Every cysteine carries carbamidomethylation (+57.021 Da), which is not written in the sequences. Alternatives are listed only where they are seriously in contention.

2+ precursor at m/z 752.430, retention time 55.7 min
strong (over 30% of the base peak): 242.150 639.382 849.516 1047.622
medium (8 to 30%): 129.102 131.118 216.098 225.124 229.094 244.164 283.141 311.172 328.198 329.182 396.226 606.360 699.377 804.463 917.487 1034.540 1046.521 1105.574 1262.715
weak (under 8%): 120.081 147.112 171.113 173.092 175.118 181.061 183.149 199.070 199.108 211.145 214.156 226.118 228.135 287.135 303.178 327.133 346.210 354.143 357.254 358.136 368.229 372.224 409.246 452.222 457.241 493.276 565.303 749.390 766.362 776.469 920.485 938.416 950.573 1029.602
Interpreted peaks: 147.112 is y1, 244.164 is y2, 357.254 is y3, 639.382 is y6, 849.516 is y8, 950.573 is y9, 1047.622 is y10, 1262.715 is y12, 242.150 is b2, 329.182 is b3, 457.241 is b4, 129.102 is y1-H2O, 368.229 is y7-NH3++, 1029.602 is y10-H2O, 225.124 is b2-NH3, 311.172 is b3-H2O, 214.156 is a2, 171.113 is int(PT-CO), 183.149 is int(PL-CO), 199.108 is int(PT), 211.145 is int(PL), 216.098 is int(QS), 226.118 is int(QP), 283.141 is int(PGQ), 396.226 is int(LPGQ), 409.246 is int(PTPL), 493.276 is int(PLPGQ), 606.360 is int(PLPGQL)
ID: LQSQPTPLPGQLPK
Match confidence: 99%
Theoretical neutral mass: 1502.8457 Da | Backbone bonds with an ion: 9 of 13 | From protein: Mitochondrial carrier protein (LOC101262875, B1N662) | Taxon: Solanum lycopersicum

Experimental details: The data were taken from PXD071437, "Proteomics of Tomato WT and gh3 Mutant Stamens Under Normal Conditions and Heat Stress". Derived from Solanum lycopersicum. Conditions of this sample: strain: Micro-Tom; material: stamens from 10 mm floral buds. The peptides result from digestion with trypsin. Data acquired on Q Exactive.